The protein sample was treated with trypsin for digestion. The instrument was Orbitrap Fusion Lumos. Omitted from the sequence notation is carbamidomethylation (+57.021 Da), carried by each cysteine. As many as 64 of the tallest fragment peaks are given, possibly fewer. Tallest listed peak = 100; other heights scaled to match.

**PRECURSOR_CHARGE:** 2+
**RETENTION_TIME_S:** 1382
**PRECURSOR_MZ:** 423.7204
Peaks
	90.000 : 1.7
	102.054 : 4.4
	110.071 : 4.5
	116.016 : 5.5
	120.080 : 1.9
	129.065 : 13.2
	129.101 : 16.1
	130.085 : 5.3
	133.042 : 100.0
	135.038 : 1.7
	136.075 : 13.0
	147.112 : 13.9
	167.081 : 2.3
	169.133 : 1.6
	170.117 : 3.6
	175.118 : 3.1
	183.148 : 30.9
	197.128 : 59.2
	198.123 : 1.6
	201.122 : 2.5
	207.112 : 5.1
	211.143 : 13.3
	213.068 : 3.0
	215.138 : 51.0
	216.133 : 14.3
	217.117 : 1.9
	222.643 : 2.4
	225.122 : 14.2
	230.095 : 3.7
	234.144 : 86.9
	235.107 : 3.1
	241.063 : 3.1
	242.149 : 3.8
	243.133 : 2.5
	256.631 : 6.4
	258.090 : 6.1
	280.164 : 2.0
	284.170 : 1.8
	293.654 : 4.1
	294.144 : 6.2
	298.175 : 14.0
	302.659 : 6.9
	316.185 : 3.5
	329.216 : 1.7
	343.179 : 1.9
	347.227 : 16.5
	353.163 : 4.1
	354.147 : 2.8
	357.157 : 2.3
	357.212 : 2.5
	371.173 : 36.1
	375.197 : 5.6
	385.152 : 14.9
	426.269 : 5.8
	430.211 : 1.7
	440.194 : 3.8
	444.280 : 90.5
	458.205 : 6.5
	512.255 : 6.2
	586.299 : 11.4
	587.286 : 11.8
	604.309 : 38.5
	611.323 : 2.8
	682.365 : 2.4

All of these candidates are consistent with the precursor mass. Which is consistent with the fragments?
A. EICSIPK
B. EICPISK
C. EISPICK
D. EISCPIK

Answer: B

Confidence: almost certain, 99%
Fragment matches: {"102.054": "a1", "129.101": "y1-H2O", "130.085": "y1-NH3", "133.042": "C(cam) immonium", "147.112": "y1", "183.148": "internal-PI-CO", "201.122": "internal-IS", "211.143": "internal-PI", "215.138": "a2", "216.133": "y2-H2O", "217.117": "y2-NH3", "222.643": "y4 2+", "225.122": "b2-H2O", "230.095": "internal-CP-CO", "234.144": "y2", "243.133": "b2", "258.090": "internal-CP", "280.164": "internal-PIS-H2O", "293.654": "y5-H2O 2+", "294.144": "y5-NH3 2+", "298.175": "internal-PIS", "302.659": "y5 2+", "329.216": "y3-H2O", "347.227": "y3", "371.173": "internal-ICP", "385.152": "b3-H2O", "426.269": "y4-H2O", "444.280": "y4", "458.205": "internal-CPIS", "586.299": "y5-H2O", "587.286": "y5-NH3", "604.309": "y5"}